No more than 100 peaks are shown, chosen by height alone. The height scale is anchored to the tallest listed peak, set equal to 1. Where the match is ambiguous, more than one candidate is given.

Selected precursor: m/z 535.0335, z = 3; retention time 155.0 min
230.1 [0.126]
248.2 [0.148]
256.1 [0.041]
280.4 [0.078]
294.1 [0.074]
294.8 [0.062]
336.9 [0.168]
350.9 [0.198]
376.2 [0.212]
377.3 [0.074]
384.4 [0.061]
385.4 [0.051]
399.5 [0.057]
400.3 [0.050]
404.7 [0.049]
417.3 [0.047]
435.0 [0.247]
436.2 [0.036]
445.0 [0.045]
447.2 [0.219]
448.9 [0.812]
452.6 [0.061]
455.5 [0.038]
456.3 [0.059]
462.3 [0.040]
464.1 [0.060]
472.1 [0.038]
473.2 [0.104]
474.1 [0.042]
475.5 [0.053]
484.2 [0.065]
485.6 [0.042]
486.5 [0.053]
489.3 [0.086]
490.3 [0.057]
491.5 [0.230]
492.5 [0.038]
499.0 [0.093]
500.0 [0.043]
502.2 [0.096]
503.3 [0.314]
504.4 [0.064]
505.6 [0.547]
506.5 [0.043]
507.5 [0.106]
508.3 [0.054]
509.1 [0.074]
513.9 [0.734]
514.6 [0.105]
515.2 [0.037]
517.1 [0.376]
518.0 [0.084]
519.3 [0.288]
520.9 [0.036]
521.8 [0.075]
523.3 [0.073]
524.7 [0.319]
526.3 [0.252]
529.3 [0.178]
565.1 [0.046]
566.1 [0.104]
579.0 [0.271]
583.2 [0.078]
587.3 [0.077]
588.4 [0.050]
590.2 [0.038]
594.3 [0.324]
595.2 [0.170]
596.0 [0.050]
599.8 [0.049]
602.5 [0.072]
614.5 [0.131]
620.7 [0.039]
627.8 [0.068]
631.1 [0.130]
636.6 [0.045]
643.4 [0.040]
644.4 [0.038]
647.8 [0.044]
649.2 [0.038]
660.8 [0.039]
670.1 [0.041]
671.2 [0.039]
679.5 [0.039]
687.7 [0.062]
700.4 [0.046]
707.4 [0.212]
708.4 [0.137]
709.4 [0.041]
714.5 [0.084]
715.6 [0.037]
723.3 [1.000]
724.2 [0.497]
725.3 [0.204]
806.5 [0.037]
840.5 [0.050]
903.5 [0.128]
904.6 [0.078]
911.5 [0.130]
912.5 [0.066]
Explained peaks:
376.2	y1 +K[TMT6plex]
447.2	y2 +A
594.3	y3 +F
707.4	y4 +I
806.5	y5 +V
903.5	y6 +P
587.3	b1 +[TMT6plex]-K[TMT6plex]
700.4	b2 +L
350.9	b2^2+
448.9	b4^2+ +PV
505.6	b5^2+ +I
579.0	b6^2+ +F
614.5	b7^2+ +A
529.3	p-18^3+
377.3	y1 isotope
595.2	y3 isotope
904.6	y6 isotope
Best match: [TMT6plex]-K[TMT6plex]LPVIFAK[TMT6plex] (0.99)
Calculated monoisotopic mass: 1602.0841 Da | Mass error: -3.4 ppm | Explained intensity: 29% | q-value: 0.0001 | Source protein: EH domain-containing protein 2 (Ehd2, Q4V8H8) | Protein positions: 334-341 | Species: Rattus norvegicus | Measured neutral mass: 1602.079 Da | Termini: one end was not made by the enzyme | Order taken from the database: none

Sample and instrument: The sample was obtained from Rattus norvegicus. The peptides result from digestion with trypsin. Instrument: Orbitrap Fusion Lumos; fragmentation: CID. Fragment masses are of low resolution, good to about 0.5 m/z.